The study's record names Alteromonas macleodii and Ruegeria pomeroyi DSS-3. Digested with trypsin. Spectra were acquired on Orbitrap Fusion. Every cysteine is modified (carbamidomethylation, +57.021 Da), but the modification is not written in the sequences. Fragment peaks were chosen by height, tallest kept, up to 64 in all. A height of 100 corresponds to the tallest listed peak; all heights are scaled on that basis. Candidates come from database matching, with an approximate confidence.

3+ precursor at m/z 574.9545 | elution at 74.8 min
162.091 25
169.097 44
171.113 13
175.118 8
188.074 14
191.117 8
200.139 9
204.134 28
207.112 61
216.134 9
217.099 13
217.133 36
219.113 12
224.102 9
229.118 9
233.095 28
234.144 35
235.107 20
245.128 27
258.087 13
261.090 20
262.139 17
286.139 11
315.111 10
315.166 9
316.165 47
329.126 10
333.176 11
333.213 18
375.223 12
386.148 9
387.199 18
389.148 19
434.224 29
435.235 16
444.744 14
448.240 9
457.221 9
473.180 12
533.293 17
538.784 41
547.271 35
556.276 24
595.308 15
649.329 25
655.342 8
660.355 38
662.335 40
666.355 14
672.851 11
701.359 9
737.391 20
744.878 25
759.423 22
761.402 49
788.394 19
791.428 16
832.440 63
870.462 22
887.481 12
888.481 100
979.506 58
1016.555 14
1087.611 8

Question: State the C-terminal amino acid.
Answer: The residue is lysine (K).

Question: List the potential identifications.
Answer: FSSGPCAKPPVFDVSK - 0.99

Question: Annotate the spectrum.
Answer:
207.112 a2
216.134 y2-H2O
217.099 b2-H2O
234.144 y2
235.107 b2
315.111 GPC internal
329.126 PCA internal
333.213 y3
386.148 GPCA internal
444.744 y8 2+
448.240 y4
457.221 PCAK internal
556.276 PPVFD internal
595.308 y5
655.342 PPVFDV internal
672.851 y12 2+
701.359 y13 2+
744.878 y14 2+
788.394 y15 2+
791.428 y7
870.462 y8-H2O
888.481 y8
1087.611 y10
Further peaks fit a co-eluting peptide: APFAVEVTEGK (2+, m/z 574.30): b2 169.097, y2 204.134, b3 316.165, y3 333.176, b4 387.199, y4 434.224, y5 533.293, y6 662.335, y7 761.402, y8 832.440, y9 979.506